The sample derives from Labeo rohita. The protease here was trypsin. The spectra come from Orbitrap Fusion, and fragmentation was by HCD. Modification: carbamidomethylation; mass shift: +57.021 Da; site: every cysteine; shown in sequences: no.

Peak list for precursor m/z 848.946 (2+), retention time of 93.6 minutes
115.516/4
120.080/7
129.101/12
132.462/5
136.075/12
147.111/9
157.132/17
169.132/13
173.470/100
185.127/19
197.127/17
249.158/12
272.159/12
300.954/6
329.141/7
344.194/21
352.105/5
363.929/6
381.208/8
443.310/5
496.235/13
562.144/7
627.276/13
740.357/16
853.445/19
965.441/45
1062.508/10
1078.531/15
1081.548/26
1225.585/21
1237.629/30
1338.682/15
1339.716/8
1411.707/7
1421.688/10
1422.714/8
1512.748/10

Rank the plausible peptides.
IASSTGVDILLMDSFK (prob. 0.99)

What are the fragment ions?
120.080	immonium F
129.101	y1-H2O
147.111	y1
157.132	a2
185.127	b2
272.159	b3
381.208	y3
496.235	y4
627.276	y5
740.357	y6
853.445	y7
1081.548	y9
1237.629	y11
1338.682	y12
1512.748	y14

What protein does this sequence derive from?
Calcium uniporter protein (ROHU_019903, A0A498N0B1), residues 79 to 94.

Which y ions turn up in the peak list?
y1, y3, y4, y5, y6, y7, y9, y11, y12 and y14.

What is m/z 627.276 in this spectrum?
Ion: y5. m/z: 627.276. Corresponds to the last 5 residues (MDSFK), charge 1+.